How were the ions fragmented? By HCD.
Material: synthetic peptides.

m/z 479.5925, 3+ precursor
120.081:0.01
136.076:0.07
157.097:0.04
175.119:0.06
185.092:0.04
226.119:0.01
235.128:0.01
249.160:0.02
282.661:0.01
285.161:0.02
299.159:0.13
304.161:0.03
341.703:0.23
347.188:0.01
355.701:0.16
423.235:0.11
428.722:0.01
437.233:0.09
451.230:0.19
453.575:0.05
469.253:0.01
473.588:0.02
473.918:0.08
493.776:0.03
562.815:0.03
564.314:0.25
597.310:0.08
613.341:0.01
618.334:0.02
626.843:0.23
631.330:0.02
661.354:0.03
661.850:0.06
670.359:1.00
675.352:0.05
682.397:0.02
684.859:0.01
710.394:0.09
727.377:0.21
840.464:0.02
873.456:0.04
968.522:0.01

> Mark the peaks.
- 175.119: y1
- 304.161: y2
- 451.230: y3
- 226.119: y3^2
- 564.314: y4
- 282.661: y4^2
- 727.377: y5
- 840.464: y6
- 968.522: y7
- 562.815: y8^2
- 626.843: y9^2
- 670.359: y10^2
- 185.092: b2
- 469.253: b4
- 235.128: b4^2
- 597.310: b5
- 299.159: b5^2
- 710.394: b6
- 355.701: b6^2
- 873.456: b7
- 437.233: b7^2
- 493.776: b8^2
- 618.334: y9-17^2
- 661.354: y10-18^2
- 661.850: y10-17^2
- 347.188: b6-17^2
- 428.722: b7-17^2
- 157.097: a2
- 682.397: a6
- 473.588: precursor-18^3
- 473.918: precursor-17^3
- 120.081: Imm-F
- 136.076: Imm-Y

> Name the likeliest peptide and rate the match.
PSQRQIYLFER (0.99)